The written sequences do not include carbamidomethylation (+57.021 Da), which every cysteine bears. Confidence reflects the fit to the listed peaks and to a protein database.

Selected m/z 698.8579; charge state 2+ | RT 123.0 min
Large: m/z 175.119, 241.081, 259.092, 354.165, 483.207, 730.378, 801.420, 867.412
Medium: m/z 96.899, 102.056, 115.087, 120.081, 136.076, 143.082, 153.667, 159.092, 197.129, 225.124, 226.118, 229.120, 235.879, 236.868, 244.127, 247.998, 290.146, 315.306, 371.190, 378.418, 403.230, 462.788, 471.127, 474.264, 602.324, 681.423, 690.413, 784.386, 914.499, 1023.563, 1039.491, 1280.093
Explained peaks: 102.06: immonium E; 175.12: y(1); 197.13: a(2); 225.12: b(2); 229.12: internal ID; 241.08: internal EE-H2O; 259.09: internal EE; 290.15: y(2); 354.17: b(3); 403.23: y(3); 474.26: y(4); 483.21: b(4); 602.32: y(5); 730.38: y(6); 784.39: y(7)-NH3; 801.42: y(7); 914.50: y(8)
Putative IDs:
1) (pyro)-QLEELAQQAIDR	0.99
PTMs: cyclisation to pyroglutamate on the N-terminus
Formula: C59H97N17O22
Monoisotopic mass: 1395.6994 Da
Share of listed intensity explained: 58%
Backbone bonds with an ion: 10 of 11
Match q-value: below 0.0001
Protein: Glutathione synthetase (Gss, P46413)
Residues: 14-25
Organism: Rattus norvegicus
Neutral mass: 1395.701 Da

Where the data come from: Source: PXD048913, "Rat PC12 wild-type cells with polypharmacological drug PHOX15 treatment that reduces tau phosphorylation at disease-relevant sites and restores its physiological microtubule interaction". Sample source (organism): Rattus norvegicus. NGF-differentiated PC12 cells were lysed in 8 M urea, reduced, alkylated and digested with trypsin/Lys-C; phosphopeptides were enriched with TiO2. Nano-LC on a PepMap C18 column, 180 min gradient, Q Exactive, label-free quantification. Digestion of the proteins employed trypsin. Analysis was carried out on Q Exactive.